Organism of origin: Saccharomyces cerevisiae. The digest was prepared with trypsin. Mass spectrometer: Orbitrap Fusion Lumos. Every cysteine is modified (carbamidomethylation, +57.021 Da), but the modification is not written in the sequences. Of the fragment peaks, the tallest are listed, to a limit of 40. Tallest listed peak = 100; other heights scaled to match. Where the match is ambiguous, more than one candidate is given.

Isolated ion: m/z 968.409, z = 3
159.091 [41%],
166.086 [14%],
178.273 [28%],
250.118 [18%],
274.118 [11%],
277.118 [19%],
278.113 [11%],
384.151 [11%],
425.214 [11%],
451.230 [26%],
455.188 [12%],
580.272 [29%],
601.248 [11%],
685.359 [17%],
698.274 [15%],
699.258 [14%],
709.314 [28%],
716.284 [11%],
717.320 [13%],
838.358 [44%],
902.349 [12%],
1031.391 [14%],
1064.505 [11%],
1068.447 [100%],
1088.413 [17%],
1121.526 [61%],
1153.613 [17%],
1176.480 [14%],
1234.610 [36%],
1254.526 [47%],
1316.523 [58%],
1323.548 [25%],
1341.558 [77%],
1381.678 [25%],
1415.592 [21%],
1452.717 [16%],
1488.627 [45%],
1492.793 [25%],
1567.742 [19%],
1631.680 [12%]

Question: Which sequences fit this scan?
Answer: EGNTANEGEEGLDVFSWTEEEEREF
Match confidence: 99%
Could also be: none close

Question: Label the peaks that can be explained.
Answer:
159.091	W immonium
166.086	y1
274.118	SW internal
277.118	y2-H2O
384.151	b4-H2O
451.230	y3
455.188	b5-H2O
580.272	y4
698.274	b7-H2O
699.258	b7-NH3
709.314	y5
716.284	b7
838.358	y6
902.349	b9
1031.391	b10
1068.447	y8
1088.413	b11
1254.526	y9
1316.523	b13
1323.548	y10-H2O
1341.558	y10
1415.592	b14
1488.627	y11
1631.680	b16-H2O

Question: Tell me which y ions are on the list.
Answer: y1, y3, y4, y5, y6, y8, y9, y10 and y11.

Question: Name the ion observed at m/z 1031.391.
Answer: The peak at m/z 1031.391 comes from b10, that is, the first 10 residues (EGNTANEGEE), charge 1+.

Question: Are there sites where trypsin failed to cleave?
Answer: Uncut after R23; total 1.